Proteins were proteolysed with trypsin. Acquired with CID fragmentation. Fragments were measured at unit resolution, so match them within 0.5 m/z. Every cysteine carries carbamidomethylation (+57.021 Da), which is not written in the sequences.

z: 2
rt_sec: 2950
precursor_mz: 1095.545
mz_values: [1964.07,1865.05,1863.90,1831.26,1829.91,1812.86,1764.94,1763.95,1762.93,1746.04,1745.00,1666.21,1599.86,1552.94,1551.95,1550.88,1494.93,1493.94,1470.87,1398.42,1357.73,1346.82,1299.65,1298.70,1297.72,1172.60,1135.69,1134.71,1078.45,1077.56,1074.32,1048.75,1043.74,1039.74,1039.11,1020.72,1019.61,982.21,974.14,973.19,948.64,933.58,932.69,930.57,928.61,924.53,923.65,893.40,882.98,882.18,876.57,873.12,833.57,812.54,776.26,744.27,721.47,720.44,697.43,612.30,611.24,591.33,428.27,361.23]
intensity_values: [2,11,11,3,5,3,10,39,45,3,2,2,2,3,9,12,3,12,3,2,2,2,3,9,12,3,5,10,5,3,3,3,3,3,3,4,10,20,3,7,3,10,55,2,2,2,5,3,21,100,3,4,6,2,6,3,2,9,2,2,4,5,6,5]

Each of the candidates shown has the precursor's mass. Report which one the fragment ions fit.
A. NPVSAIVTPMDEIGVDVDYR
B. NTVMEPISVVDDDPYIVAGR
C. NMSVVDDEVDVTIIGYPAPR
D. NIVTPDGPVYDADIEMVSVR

D
Per candidate, the matched b and y ions number 0 for A, 2 for B, 1 for C and 24 for D.

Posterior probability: 0.99
Peak labels:
- 361.23: y3
- 428.27: b4
- 591.33: y5
- 697.43: b7
- 720.44: y6
- 721.47: y6 isotope
- 833.57: y7
- 873.12: y16-18^2
- 876.57: b9-17
- 882.18: y16^2
- 923.65: y17-18^2
- 930.57: y8-18
- 932.69: y17^2
- 948.64: y8
- 973.19: y18-18^2
- 982.21: y18^2
- 1019.61: y9
- 1020.72: y9 isotope
- 1039.74: b10-17
- 1134.71: y10
- 1135.69: y10 isotope
- 1297.72: y11
- 1298.70: y11 isotope
- 1357.73: b13
- 1470.87: b14
- 1493.94: y13
- 1494.93: y13 isotope
- 1550.88: y14
- 1551.95: y14 isotope
- 1599.86: b15
- 1745.00: y16-18
- 1762.93: y16
- 1763.95: y16 isotope
- 1812.86: b17-17
- 1829.91: b17
- 1863.90: y17
- 1865.05: y17 isotope